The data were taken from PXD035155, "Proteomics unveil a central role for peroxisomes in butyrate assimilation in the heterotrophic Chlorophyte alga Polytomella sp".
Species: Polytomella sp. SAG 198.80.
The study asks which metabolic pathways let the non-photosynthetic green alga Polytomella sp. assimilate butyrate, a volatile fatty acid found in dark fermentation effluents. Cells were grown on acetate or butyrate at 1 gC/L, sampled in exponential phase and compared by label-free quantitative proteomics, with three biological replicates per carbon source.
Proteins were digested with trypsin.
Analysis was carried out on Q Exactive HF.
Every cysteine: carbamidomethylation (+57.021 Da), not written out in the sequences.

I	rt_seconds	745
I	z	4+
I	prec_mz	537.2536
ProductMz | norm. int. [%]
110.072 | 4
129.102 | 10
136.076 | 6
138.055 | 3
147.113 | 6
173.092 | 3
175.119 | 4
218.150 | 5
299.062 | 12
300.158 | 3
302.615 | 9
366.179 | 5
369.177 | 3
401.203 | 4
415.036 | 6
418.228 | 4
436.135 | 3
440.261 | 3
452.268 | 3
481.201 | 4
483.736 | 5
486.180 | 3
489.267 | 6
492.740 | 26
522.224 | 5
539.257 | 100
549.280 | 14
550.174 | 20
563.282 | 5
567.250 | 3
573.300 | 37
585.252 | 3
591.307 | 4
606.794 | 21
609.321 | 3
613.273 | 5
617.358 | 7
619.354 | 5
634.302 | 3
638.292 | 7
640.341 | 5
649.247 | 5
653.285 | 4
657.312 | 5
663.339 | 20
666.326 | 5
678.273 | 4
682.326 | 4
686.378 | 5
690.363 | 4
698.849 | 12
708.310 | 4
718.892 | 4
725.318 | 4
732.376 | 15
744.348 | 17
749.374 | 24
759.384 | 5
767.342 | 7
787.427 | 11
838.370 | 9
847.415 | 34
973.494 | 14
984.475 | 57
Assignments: 147.113: y1 | 218.150: y2 | 418.228: y4 | 489.267: y5 | 617.358: y6 | 847.415: y8 | 984.475: y9 | 492.740: y9^2 | 549.280: y10^2 | 606.794: y11^2 | 663.339: y12^2 | 698.849: y13^2 | 749.374: y14^2 | 436.135: b4 | 550.174: b5 | 649.247: b6 | 129.102: y1-H2O | 401.203: y4-NH3 | 483.736: y9-H2O^2 | 173.092: int. TA | 300.158: int. AID | 366.179: int. DIH | 481.201: int. DIHD | 110.072: Imm-H
Call: AM(ox)GCNVTAIDIHDDKAAEAK (high)
Chemical formula: C87H144N26O33S2 | Theoretical neutral mass: 2144.9831 Da | Error: +1.0 ppm | Intensity explained: 46% | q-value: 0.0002